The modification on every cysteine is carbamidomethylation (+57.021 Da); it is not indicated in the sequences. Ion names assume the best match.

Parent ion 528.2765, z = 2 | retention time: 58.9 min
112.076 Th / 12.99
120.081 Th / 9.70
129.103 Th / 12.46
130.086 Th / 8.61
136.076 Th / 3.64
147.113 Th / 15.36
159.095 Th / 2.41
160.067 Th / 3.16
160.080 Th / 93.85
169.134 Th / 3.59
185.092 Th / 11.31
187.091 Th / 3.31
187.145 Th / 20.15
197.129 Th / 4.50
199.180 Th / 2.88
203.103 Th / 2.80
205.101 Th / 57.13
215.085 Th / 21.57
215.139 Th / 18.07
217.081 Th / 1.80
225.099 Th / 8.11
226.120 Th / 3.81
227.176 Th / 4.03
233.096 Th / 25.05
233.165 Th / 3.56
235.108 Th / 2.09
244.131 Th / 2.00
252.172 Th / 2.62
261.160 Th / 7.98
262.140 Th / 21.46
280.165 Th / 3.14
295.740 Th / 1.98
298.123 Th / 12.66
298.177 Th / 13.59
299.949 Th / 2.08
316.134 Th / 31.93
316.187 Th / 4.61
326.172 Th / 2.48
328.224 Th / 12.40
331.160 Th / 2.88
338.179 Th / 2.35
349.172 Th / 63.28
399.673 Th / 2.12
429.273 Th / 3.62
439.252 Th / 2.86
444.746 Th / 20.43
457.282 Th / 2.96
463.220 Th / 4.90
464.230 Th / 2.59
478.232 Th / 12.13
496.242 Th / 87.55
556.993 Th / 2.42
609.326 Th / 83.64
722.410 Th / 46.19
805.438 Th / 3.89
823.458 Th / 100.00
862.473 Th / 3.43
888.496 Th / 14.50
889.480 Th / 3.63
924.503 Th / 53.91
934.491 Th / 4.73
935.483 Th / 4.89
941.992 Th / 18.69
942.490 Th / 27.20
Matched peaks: 823.458 (y7+); 496.242 (y4+); 609.326 (y5+); 349.172 (y3+); 205.101 (a2+); 924.503 (y8+); 722.410 (y6+); 316.134 (b3-H2O+); 233.096 (b2+); 215.085 (b2-H2O+); 262.140 (y2+); 187.145 (int TL-CO); 215.139 (int TL); 147.113 (y1+); 298.177 (int TTL-H2O); 129.103 (y1-H2O+); 328.224 (int TLL); 478.232 (y4-H2O+); 185.092 (int TT-H2O); 120.081 (immonium F); 130.086 (y1-NH3+); 261.160 (int LF); 463.220 (int LFSD); 316.187 (int TTL); 197.129 (int TL-H2O); 227.176 (int LL); 429.273 (int TTLL); 233.165 (int LF-CO); 331.160 (y3-H2O+); 199.180 (int LL-CO); 203.103 (int TT); 235.108 (int FS); 244.131 (y2-H2O+)
Ranking:
* MTTLLFSDK: 0.99
Monoisotopic mass: 1054.5369 Da | Explained intensity: 73% | Source protein: Pachytene checkpoint protein 2 homolog (TRIP13, Q15645) | Position in protein: 154-162 | Taxon: Homo sapiens | Residues the ladder does not order: none

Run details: The sample is from Homo sapiens. Dissociation method: HCD.